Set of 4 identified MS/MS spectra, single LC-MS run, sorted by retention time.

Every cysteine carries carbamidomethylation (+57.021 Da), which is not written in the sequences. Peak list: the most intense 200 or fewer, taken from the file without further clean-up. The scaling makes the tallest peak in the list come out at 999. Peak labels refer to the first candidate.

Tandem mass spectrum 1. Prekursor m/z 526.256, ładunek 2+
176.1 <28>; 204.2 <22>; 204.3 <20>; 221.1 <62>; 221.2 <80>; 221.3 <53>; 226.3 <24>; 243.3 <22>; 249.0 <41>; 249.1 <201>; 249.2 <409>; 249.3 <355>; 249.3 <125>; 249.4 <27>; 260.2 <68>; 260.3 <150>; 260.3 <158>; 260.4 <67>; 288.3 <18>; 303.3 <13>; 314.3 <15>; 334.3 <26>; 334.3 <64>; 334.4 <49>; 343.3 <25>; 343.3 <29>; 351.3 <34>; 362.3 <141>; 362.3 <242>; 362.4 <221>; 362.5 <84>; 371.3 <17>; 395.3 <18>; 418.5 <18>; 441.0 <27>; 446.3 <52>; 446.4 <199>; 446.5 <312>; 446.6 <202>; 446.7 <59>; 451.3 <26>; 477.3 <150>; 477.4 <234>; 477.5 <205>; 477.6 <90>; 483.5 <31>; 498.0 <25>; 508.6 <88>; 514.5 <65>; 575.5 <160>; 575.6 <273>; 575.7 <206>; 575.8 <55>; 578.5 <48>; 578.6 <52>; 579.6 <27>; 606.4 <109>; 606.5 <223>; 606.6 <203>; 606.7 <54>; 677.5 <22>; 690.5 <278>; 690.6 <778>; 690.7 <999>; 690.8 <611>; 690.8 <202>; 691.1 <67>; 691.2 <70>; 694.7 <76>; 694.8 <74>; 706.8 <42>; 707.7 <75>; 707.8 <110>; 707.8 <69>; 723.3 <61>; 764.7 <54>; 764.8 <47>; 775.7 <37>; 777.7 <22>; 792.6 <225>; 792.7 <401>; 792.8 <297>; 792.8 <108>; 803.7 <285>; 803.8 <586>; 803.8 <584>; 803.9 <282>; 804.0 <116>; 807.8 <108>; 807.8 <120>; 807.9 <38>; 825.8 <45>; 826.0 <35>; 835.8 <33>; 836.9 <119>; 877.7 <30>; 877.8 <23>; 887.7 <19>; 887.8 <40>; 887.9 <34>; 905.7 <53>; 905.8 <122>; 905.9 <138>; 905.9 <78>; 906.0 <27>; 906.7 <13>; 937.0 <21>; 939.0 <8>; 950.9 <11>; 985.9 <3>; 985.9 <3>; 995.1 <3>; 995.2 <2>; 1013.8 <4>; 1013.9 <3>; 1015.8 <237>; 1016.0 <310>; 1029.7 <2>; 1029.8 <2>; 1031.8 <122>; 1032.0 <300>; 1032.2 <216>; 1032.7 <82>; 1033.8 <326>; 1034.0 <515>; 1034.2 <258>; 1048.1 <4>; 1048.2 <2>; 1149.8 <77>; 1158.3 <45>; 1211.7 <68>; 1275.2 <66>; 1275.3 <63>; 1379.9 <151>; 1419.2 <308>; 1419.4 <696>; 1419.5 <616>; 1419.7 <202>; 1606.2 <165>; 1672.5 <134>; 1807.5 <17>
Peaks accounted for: 260.3 y2 | 446.5 y4 | 575.6 y5 | 690.7 y6 | 803.8 y7 | 249.2 b2 | 362.3 b3 | 477.4 b4 | 606.5 b5 | 792.7 b7 | 905.9 b8 | 775.7 b7-NH3 | 887.8 b8-H2O | 221.2 a2 | 334.3 a3 | 578.6 a5 | 877.7 a8
Best candidate: [-17.0265]-QHIDEGELK, 0.90
Share of listed intensity explained: 23%

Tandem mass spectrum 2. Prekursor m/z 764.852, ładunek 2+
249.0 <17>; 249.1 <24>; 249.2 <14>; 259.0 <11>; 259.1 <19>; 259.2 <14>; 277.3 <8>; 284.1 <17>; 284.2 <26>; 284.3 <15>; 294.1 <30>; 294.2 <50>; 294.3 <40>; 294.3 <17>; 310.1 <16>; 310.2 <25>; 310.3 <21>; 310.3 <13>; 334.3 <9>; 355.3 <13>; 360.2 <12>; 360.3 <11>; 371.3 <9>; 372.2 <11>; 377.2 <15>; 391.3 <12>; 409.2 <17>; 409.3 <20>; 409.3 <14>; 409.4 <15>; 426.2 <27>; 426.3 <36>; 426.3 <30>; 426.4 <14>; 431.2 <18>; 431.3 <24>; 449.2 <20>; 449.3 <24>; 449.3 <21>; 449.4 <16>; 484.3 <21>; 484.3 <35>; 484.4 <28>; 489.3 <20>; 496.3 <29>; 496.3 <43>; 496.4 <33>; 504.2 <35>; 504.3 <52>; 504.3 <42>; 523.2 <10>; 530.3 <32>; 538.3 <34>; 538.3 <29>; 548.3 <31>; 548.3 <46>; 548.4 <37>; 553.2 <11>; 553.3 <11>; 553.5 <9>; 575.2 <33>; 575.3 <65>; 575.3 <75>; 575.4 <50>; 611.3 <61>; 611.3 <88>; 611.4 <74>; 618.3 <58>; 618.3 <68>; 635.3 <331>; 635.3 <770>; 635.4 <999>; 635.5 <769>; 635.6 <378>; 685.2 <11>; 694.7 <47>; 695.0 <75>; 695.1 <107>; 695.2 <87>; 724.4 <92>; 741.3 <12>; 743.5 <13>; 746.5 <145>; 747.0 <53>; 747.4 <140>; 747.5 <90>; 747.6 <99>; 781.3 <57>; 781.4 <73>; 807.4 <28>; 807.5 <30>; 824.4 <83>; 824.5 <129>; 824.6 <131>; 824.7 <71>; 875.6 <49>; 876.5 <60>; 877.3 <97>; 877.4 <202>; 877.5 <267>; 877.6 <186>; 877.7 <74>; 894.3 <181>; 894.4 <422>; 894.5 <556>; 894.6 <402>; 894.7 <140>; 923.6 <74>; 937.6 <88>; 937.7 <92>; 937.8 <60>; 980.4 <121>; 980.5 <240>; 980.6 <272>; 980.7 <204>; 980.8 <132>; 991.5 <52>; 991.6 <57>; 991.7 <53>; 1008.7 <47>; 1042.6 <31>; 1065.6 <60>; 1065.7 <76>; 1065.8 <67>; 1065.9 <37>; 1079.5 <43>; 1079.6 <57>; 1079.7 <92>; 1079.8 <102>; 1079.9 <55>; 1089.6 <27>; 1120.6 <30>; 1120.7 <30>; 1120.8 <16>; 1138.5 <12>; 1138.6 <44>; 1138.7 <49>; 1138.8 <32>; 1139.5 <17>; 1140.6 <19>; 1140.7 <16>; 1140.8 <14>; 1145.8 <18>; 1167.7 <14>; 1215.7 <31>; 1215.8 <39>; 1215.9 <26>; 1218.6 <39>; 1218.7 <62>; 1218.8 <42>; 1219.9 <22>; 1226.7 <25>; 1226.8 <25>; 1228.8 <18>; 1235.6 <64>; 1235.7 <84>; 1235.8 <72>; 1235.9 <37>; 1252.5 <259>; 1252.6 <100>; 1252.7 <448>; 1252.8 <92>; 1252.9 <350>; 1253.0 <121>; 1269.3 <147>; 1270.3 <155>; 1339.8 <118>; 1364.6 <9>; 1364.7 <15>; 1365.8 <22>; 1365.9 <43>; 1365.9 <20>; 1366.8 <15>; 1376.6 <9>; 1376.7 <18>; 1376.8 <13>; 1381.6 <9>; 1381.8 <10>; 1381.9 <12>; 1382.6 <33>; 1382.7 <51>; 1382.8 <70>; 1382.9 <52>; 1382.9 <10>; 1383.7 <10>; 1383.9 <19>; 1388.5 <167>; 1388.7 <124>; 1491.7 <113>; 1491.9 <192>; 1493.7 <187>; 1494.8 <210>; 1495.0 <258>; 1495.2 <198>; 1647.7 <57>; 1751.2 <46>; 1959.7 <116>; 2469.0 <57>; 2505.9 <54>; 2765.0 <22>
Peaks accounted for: 294.2 y2 | 409.3 y3 | 635.4 y5 | 1138.7 y9 | 1252.7 y10 | 781.4 b6 | 894.5 b7 | 1235.7 b10 | 1382.8 b11 | 877.5 b7-NH3 | 1218.7 b10-NH3
Best candidate: YINM[+15.9949]DQIPEDFK, 0.90
Share of listed intensity explained: 16%

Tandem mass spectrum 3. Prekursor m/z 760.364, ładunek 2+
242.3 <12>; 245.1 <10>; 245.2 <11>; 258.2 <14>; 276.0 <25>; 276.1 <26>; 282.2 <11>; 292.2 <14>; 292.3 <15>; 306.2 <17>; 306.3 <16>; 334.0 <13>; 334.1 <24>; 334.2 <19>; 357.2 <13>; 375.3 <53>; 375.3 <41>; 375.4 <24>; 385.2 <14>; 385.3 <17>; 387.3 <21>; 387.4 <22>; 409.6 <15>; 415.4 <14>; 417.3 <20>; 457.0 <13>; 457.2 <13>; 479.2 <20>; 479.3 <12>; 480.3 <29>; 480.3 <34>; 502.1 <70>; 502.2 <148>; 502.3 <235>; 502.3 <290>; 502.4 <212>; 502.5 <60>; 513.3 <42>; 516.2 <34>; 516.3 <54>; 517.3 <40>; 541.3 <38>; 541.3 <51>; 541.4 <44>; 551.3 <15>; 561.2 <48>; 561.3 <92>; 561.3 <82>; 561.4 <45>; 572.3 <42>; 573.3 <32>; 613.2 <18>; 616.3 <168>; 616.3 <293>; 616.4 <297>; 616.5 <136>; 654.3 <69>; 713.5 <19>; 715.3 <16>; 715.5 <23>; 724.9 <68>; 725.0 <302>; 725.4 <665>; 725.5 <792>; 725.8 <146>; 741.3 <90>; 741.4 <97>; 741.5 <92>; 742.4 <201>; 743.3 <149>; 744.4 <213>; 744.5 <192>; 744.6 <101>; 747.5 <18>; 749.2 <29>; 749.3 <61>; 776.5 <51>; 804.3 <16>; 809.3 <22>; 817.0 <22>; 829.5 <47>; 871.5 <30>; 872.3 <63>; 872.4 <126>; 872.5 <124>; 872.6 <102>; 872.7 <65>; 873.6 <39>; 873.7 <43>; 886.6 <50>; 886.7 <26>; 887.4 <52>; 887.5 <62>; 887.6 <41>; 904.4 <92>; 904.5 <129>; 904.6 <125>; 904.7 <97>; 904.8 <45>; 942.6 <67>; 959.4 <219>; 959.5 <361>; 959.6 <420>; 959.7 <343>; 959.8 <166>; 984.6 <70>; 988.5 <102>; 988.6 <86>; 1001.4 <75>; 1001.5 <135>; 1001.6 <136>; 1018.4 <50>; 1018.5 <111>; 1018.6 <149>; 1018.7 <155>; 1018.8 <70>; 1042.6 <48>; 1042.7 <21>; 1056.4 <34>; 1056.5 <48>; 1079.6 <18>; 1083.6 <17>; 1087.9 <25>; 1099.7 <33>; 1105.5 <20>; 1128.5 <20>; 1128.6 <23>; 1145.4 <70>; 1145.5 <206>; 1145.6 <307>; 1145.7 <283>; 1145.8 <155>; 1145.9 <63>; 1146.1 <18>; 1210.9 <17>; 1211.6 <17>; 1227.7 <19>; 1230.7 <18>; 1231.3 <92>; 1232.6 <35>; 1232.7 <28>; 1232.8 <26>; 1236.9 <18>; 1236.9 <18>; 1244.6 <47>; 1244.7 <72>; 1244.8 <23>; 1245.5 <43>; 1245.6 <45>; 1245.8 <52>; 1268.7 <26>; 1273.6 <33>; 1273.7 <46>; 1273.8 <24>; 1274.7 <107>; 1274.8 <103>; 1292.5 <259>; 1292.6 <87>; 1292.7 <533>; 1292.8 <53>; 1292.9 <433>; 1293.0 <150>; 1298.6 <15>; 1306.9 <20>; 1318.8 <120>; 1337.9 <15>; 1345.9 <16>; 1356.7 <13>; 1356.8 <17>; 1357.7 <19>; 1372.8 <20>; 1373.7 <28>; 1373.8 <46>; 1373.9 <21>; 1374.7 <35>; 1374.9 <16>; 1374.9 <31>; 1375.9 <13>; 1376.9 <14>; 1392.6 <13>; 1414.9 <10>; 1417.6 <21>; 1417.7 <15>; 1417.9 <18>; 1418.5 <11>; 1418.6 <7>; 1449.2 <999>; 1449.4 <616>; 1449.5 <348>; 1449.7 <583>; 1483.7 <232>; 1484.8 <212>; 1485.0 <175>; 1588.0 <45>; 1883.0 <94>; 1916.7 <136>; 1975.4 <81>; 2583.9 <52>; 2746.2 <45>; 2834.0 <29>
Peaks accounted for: 276.1 y2 | 502.3 y4 | 616.4 y5 | 744.4 y6 | 872.4 y7 | 959.6 y8 | 480.3 y8++ | 1145.6 y9 | 1292.7 y10 | 375.3 b3 | 561.3 b4 | 776.5 b6 | 904.5 b7 | 1018.7 b8 | 1244.7 b10 | 1373.8 b11 | 387.3 y3-H2O | 942.6 y8-NH3 | 1128.6 y9-NH3 | 1274.7 y10-H2O | 886.6 b7-H2O | 887.5 b7-NH3 | 1001.6 b8-NH3
Best candidate: LNFWSQQNPEEK, 0.90
Share of listed intensity explained: 18%

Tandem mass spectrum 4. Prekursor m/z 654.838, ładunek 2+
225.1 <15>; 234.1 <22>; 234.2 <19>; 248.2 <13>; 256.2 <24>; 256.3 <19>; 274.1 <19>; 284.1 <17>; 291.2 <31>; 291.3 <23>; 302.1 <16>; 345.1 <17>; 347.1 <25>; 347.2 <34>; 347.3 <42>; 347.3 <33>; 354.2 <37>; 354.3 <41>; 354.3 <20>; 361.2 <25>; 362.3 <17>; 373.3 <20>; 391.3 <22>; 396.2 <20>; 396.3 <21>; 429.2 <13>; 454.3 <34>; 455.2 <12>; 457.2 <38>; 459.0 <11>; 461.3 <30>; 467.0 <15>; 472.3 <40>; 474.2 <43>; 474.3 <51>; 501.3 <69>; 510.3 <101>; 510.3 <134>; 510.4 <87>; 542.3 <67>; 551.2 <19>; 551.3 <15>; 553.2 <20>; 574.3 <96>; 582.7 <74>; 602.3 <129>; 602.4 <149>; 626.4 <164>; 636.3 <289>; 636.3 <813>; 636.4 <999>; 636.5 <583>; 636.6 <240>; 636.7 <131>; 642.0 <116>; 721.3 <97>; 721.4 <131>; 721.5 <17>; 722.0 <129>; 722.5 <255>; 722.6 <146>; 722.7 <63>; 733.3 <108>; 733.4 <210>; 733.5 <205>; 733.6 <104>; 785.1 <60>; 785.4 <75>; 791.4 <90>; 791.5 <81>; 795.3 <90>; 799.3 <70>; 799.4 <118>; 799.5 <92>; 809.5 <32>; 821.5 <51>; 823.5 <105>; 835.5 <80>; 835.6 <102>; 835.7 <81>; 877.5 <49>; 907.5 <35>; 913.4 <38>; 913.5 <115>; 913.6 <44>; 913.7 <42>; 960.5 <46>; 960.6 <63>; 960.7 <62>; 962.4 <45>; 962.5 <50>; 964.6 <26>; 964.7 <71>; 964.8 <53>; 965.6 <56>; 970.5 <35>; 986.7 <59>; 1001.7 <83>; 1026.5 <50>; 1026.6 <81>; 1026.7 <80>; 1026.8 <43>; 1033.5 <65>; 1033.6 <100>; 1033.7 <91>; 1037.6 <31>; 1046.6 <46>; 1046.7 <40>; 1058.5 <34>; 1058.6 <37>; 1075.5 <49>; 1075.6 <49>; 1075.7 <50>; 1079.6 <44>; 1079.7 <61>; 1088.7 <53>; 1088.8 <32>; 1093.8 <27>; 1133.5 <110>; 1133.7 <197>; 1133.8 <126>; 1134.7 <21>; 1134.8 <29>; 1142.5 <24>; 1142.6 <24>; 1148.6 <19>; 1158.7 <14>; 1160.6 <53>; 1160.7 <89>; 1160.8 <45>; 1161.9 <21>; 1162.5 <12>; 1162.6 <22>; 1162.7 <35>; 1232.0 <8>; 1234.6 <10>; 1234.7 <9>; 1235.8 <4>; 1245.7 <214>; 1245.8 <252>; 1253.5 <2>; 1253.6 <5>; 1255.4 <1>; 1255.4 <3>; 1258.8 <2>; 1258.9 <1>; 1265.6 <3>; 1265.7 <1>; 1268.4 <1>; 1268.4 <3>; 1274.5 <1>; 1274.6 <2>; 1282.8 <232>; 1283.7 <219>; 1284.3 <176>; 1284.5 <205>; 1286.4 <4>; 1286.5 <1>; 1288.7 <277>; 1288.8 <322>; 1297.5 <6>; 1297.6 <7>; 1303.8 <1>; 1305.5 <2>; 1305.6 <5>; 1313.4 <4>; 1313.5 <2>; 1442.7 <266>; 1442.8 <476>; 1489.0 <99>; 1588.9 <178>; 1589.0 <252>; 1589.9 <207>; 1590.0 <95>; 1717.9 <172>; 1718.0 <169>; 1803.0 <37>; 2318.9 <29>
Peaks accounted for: 234.1 y2 | 347.3 y3 | 510.3 y4 | 722.5 y6 | 835.6 y7 | 964.7 y8 | 1079.7 y9 | 474.3 b4 | 799.4 b7 | 962.5 b8 | 1075.7 b9 | 1162.7 b10 | 457.2 b4-NH3 | 1058.6 b9-NH3
Best candidate: DNDEIVLYISK, 0.90
Share of listed intensity explained: 7%

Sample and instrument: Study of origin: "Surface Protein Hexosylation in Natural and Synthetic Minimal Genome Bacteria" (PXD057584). The study's record names Mycoplasmoides genitalium G37 and Mycoplasma mycoides subsp. capri str. GM12. The study tests whether the surface protein hexosylation system, which uses hexoses cleaved from exogenous oligosaccharides, is conserved in minimal-genome mycoplasmas, including the synthetic minimal bacterium JCVI-Syn3A. Membrane-enriched proteins were digested and analysed by LC-MS/MS to find hexosylated peptides and sites. Stationary-phase cells grown in SP4 with maltose, PBS-washed, osmotically lysed, membranes pelleted at 36,000 x g; Rapigest, reduction/alkylation, trypsin/Lys-C digest, C18 cleanup; nanoLC C18 on Orbitrap Velos Pro, top-18 CID DDA. Recorded for this sample: strain: JCVI-Syn3A; material: membrane-enriched cell fraction; genotype: synthetic minimal genome; medium: SP4 medium with 3 mg/mL maltose; time: stationary phase; extract: trypsin/Lys-C digest, C18 cleanup. Protease for the digest: trypsin. MS/MS acquired on LTQ Orbitrap Velos Pro. Fragment tolerance: 0.5 m/z.